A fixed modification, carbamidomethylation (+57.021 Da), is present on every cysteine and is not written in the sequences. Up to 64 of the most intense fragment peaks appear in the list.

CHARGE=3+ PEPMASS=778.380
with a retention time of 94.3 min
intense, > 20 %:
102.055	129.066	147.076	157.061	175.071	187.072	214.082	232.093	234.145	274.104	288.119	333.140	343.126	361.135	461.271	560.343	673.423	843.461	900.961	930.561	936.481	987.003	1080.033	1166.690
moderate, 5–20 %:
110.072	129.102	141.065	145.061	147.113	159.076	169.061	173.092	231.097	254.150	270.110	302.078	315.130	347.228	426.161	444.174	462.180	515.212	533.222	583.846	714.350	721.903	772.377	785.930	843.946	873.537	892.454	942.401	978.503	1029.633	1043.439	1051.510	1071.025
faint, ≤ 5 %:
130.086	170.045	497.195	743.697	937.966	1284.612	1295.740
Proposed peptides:
1) SSGETADDQFEHVGSILVNISK 0.99
Precursor neutral mass: 2332.118 Da
Fragment annotation: y1 = 147.113, y2 = 234.145, y3 = 347.228, y4 = 461.271, y5 = 560.343, y6 = 673.423, y8 = 873.537, y9 = 930.561, y10 = 1029.633, y11 = 1166.690, y11^2 = 583.846, y12 = 1295.740, y13^2 = 721.903, y14^2 = 785.930, y16^2 = 900.961, y17^2 = 936.481, y18^2 = 987.003, y19^2 = 1051.510, y20^2 = 1080.033, b2 = 175.071, b3 = 232.093, b4 = 361.135, b5 = 462.180, b6 = 533.222, y1-H2O = 129.102, y1-NH3 = 130.086, y16-NH3^2 = 892.454, y20-H2O^2 = 1071.025, b2-H2O = 157.061, b3-H2O = 214.082, b4-H2O = 343.126, b5-H2O = 444.174, b6-H2O = 515.212, a2 = 147.076, a4 = 333.140, parent-H2O^3 = 772.377, internal SG = 145.061, internal GE-CO = 159.076, internal GE-H2O = 169.061, internal TA = 173.092, internal GE = 187.072, internal ET = 231.097, internal GET-H2O = 270.110, internal SGE = 274.104, internal GET = 288.119, imm. E = 102.055, imm. H = 110.072

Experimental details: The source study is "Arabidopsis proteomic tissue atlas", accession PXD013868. Derived from Arabidopsis thaliana. Sample conditions: strain: Columbia-0; genotype: wild type. Digestion protease: trypsin. These are HCD spectra acquired on Q Exactive HF.